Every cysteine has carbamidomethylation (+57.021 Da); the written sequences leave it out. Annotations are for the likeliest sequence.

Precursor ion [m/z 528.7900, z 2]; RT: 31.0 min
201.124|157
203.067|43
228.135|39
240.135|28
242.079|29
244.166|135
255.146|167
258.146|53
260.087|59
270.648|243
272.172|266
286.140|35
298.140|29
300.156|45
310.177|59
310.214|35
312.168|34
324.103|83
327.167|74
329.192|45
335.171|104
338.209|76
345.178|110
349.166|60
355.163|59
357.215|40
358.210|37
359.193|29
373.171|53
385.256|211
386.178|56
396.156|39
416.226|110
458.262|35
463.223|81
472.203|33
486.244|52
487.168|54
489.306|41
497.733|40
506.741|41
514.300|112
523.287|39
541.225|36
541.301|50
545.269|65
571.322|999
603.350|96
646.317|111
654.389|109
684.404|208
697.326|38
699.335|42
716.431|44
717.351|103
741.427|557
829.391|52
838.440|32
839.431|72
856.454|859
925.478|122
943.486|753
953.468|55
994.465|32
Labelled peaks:
y2 +PR 272.17
y3 +I 385.26
y4 +E 514.30
y5 +G 571.32
y6 +L 684.40
y7 +G 741.43
y8 +N(+0.98) 856.45
y9 +S 943.49
b2 +LS 201.12
b4 +N(+0.98)G 373.17
y2-NH3 255.15
y8-H2O 838.44
y8-NH3 839.43
y9-H2O 925.48
b3-H2O 298.14
b4-H2O 355.16
a4 345.18
int(SN(+0.98)) 203.07
int(GLG) 228.14
int(SN(+0.98)G-H2O) 242.08
int(SN(+0.98)G) 260.09
int(N(+0.98)GL) 286.14
int(LGE) 300.16
Match: LSN(+0.98)GLGEIPR
Reliability: very high
Calculated mass: 1055.5611 Da
Precursor error: +4.1 ppm
Share of listed intensity explained: 66%
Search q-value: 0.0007
Source protein: Arylphorin-like (LOC113516215, A0ABM3N0F0)
Protein's organism: Galleria mellonella
Order taken from the database: P9-R10

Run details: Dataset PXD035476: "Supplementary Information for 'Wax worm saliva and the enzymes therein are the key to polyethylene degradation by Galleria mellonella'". Sample: Galleria mellonella. Proteolysis was carried out with trypsin. The instrument used was Q Exactive HF.